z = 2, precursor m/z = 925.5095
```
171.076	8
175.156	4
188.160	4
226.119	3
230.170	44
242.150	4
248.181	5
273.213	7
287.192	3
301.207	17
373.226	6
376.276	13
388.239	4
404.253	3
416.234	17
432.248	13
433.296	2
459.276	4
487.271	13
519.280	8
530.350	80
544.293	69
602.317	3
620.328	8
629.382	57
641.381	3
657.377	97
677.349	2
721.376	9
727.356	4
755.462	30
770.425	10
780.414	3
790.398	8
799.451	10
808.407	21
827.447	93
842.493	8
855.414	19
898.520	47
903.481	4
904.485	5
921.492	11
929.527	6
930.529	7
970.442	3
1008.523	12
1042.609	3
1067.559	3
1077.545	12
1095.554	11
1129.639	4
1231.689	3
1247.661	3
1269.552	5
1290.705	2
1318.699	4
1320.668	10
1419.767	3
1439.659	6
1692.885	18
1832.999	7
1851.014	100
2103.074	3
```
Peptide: (tmt)-AMSTTSISSPQPGK(tmt)
Confidence: firm
Molecular formula: C73[13C]8H138N18[15N]2O26S | Share of listed intensity explained: 36% | Backbone bonds with an ion: 12 of 13 | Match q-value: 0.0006 | Protein match: Drebrin-like protein (DBNL, Q9UJU6) | Neutral mass: 1849.004 Da | Order not shown by the fragments: P10-Q11
Peak labels: {"y1": 376.276, "y2": 433.296, "y3": 530.350, "y5": 755.462, "y6": 842.493, "y7": 929.527, "y8": 1042.609, "y9": 1129.639, "b1": 301.207, "b2": 432.248, "b3": 519.280, "b4": 620.328, "b5": 721.376, "b6": 808.407, "b7": 921.492, "b8": 1008.523, "b9": 1095.554, "b11": 1320.668, "y4-17": 641.381, "b4-18": 602.317, "b6-18": 790.398, "b7-18": 903.481, "b9-18": 1077.545, "a1": 273.213, "a2": 404.253, "a6": 780.414, "a9": 1067.559, "internal-PQ": 226.119, "cleaved tag": 230.170, "y7 isotope": 930.529}

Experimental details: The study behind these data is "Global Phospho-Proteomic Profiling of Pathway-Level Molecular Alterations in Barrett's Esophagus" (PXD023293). Derived from Homo sapiens. Conditions of this sample: material: esophageal biopsy; multiplexed: Barrett's esophagus, paired adjacent normal and non-Barrett's control biopsies. Proteins were subjected to digestion with trypsin. For these measurements the instrument was Q Exactive HF-X. Where isotope peaks gave a fragment's charge, it was converted to its singly charged m/z.